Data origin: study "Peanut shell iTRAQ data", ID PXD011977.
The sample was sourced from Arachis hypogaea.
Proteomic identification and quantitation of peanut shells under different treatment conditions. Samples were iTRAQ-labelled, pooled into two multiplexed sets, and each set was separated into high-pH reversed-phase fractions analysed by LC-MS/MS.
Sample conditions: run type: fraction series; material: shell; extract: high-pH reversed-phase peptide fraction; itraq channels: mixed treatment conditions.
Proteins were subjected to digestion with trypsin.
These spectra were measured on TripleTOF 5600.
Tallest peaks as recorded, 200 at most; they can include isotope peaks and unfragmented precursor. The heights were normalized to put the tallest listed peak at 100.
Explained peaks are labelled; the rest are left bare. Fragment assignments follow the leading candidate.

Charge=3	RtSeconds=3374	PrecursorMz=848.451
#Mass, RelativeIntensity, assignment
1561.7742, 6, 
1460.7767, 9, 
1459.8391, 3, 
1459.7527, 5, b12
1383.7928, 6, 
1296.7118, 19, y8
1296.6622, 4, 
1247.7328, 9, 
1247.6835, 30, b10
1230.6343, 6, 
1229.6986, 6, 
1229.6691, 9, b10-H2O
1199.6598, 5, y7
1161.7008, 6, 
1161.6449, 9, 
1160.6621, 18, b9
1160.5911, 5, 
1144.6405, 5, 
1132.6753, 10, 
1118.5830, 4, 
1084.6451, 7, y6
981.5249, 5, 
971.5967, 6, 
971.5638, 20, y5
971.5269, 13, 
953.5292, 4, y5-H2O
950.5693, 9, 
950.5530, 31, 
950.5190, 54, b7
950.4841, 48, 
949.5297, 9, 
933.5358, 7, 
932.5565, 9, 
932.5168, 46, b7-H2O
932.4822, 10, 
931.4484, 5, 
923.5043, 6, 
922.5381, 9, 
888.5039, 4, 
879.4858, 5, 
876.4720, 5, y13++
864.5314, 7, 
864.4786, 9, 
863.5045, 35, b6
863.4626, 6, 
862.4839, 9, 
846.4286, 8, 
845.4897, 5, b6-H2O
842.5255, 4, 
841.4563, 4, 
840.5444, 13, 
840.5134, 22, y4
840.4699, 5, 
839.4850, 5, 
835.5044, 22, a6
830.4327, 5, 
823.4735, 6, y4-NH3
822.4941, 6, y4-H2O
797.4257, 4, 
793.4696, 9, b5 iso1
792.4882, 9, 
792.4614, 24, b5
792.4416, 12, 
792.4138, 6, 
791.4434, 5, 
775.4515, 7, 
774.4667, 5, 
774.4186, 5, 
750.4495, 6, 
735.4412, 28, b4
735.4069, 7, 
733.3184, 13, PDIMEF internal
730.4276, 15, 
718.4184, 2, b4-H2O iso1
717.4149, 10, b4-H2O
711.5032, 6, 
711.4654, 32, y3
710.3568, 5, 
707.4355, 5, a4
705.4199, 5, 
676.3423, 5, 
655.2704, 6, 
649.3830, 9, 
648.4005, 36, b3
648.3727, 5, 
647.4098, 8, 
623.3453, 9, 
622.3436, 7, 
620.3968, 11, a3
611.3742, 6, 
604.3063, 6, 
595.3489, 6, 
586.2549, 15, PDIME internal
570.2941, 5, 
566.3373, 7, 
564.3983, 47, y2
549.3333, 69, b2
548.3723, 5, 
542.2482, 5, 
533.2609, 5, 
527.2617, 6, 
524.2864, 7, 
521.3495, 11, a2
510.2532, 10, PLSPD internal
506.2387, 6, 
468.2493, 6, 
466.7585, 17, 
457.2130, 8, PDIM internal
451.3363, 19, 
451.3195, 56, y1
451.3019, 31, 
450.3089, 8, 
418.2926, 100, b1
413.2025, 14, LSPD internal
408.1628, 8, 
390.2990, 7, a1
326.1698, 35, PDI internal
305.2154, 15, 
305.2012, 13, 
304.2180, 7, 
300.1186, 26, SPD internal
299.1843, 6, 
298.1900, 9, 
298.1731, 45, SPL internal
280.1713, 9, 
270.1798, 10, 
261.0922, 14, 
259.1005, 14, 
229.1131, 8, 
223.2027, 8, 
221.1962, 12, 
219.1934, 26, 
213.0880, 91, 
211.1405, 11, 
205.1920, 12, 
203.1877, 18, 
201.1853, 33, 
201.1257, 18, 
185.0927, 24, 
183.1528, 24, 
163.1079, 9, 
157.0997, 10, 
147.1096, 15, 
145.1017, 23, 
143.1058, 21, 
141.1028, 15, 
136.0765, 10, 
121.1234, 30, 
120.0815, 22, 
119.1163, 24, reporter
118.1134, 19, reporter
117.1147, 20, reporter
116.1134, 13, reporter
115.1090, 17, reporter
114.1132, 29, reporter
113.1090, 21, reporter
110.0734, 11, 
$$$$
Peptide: (+304.21)-LMVSGASPLSPDIMEFLK(+304.21) (high)
Modifications: an iTRAQ 8-plex tag on the N-terminus and an iTRAQ 8-plex tag on K18
Molecular formula: C101[13C]14H191N25[15N]2O32S2
Calculated monoisotopic mass: 2542.4000 Da
Explained intensity: 47%
Bonds covered: 16 of 17
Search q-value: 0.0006
Measured neutral mass: 2542.331 Da
Residues the ladder does not order: P8-L9